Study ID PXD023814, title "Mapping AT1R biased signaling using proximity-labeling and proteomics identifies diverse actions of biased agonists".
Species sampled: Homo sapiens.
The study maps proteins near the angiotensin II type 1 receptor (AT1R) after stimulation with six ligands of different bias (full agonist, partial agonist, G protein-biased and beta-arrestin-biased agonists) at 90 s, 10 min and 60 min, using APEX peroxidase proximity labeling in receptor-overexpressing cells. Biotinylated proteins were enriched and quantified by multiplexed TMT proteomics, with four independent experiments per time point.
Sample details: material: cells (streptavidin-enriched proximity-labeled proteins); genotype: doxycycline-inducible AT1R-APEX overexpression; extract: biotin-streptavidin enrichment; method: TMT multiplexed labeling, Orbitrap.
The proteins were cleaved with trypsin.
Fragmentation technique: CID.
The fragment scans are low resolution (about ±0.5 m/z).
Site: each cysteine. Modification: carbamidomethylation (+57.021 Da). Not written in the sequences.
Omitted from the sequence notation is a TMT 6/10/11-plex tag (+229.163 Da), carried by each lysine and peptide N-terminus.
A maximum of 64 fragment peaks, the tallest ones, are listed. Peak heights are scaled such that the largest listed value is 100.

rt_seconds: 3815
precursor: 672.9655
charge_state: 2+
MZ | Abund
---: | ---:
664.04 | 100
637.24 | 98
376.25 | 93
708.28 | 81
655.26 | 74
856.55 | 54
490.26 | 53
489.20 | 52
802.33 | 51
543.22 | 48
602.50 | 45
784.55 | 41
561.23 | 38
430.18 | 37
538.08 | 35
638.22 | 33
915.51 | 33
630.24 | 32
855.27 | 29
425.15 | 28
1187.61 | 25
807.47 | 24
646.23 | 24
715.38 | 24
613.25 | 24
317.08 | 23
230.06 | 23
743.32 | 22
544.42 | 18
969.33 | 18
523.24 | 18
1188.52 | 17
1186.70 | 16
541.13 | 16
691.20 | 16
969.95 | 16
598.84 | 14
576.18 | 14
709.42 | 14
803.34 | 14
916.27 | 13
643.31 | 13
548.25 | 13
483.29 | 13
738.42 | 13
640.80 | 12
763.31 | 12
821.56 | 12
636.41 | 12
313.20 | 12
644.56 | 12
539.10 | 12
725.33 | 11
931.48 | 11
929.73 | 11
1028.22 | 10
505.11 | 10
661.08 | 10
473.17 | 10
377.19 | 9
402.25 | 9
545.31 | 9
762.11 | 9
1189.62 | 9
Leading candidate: SIISLLLK, about even, 50% or SILSLLIK, about even, 50%
I/L variants: identical fragment masses.
Observed mass: 1343.916 Da
Interpreted peaks for the leading candidate: b1 317.08, y1 376.25, y1 iso1 377.19, a2 402.25, b2 430.18, y2 489.20, b3 543.22, b3 iso1 544.42, y3 602.50, b4 630.24, parent-H2O^2 664.04, y4 715.38, b5-H2O 725.33, b5 743.32, y5 802.33, y5 iso1 803.34, b6 856.55, y6 915.51